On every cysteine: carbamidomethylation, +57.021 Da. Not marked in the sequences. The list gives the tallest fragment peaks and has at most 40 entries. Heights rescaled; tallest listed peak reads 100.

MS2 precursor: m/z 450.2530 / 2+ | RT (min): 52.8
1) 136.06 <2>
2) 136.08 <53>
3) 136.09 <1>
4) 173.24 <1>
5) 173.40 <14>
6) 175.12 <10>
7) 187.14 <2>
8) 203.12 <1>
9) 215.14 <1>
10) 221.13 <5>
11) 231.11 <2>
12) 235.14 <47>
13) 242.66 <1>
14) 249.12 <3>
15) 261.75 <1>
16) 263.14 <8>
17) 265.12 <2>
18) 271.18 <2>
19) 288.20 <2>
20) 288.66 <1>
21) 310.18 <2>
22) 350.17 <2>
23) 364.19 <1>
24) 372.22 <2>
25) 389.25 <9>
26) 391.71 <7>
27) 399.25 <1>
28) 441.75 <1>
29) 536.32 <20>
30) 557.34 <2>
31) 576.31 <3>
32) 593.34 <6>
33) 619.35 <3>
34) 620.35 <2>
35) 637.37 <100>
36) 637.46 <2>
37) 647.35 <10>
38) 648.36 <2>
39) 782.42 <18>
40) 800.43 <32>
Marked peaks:
136.08,immonium Y
175.12,y1
187.14,int(TI-CO)
215.14,int(TI)
221.13,int(TF-CO)
231.11,int(TF-H2O)
235.14,a2
249.12,int(TF)
263.14,b2
265.12,int(YT)
271.18,y2-NH3
288.20,y2
310.18,y5-H2O²⁺
350.17,int(TFT)
372.22,y3-NH3
389.25,y3
391.71,y6-H2O²⁺
536.32,y4
619.35,y5-H2O
637.37,y5
782.42,y6-H2O
800.43,y6
First choice: VYTFTIR
Assignment confidence: very high, 99%
Mods: none
Elemental formula: C43H66N10O11
Intensity explained: 86%
Bonds covered: 6 of 6
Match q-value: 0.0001
Organism: Ferrimicrobium acidiphilum
Precursor neutral mass: 898.491 Da
Stretches of unproven order: none

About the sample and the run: The sample originates from Ferrimicrobium acidiphilum DSM 19497. Conditions of this sample: run type: fraction series; strain: DSM 19497; material: cells; fraction: basic reverse phase fraction 12. Proteolysis was carried out with trypsin. Acquisition: HCD on Orbitrap Fusion.